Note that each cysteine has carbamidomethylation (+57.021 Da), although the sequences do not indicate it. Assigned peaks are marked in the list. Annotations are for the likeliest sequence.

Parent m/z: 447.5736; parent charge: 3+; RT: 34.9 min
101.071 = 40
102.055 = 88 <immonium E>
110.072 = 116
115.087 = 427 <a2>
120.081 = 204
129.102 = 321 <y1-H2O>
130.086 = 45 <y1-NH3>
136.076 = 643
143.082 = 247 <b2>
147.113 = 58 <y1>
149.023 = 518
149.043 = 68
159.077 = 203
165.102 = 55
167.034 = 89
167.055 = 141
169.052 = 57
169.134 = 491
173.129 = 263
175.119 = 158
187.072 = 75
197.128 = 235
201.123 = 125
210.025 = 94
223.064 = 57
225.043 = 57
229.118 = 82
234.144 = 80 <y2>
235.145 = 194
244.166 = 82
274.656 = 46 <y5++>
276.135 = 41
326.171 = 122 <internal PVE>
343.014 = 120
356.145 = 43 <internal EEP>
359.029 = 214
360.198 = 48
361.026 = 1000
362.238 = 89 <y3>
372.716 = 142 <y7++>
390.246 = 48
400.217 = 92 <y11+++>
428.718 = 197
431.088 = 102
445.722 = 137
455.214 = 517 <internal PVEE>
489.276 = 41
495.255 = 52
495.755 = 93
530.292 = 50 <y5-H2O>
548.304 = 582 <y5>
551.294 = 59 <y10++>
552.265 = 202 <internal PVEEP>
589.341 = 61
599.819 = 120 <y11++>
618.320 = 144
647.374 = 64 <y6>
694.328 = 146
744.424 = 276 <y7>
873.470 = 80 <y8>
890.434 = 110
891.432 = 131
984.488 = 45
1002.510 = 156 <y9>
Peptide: AAPVEEPVGEKSK
Confidence: 0.99
Mods: none
Precursor error: +0.5 ppm
Matched intensity: 37%
Backbone bonds with an ion: 10 of 12
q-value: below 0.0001
Order not fixed by the main ion series: G9-E10

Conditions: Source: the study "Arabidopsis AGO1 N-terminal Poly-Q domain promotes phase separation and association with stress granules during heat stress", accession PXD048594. The sample comes from Arabidopsis thaliana. Experimental condition: material: seedlings, GFP immunoprecipitate. The peptides result from digestion with trypsin. The instrument in this experiment was Q Exactive Plus.